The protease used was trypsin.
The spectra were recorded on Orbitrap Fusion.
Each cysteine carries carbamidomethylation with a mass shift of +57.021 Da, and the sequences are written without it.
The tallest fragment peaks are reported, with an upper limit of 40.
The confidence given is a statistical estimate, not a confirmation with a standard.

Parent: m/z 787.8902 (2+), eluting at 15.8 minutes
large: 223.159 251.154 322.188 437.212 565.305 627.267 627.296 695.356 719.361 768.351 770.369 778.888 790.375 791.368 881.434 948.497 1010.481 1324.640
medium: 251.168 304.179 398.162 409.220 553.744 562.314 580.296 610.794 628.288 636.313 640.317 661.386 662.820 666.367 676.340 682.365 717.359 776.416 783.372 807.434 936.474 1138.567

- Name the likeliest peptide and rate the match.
  HLADKEIETEAYR
Match probability: 0.99
Alternative assignments: none close

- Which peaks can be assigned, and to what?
  223.159 (a2+); 251.154 (b2+); 304.179 (b3-H2O+); 322.188 (b3+); 409.220 (y3+); 437.212 (b4+); 565.305 (b5+); 610.794 (b11-NH3++); 627.296 (y10++); 662.820 (y11++); 676.340 (b6-H2O+); 719.361 (y12++); 768.351 (y6+); 778.888 (precursor-H2O++); 807.434 (b7+); 881.434 (y7+); 936.474 (b8+); 1010.481 (y8+); 1138.567 (y9+); 1324.640 (y11+)

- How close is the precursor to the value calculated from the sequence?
  From the calculated m/z, 787.8941, an error of -4.9 ppm follows.

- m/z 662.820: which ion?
  m/z: 662.820 | Ion: y11++ | Description: the last 11 residues (ADKEIETEAYR), charge 2+

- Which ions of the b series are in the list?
  b2, b3, b4, b5, b7 and b8.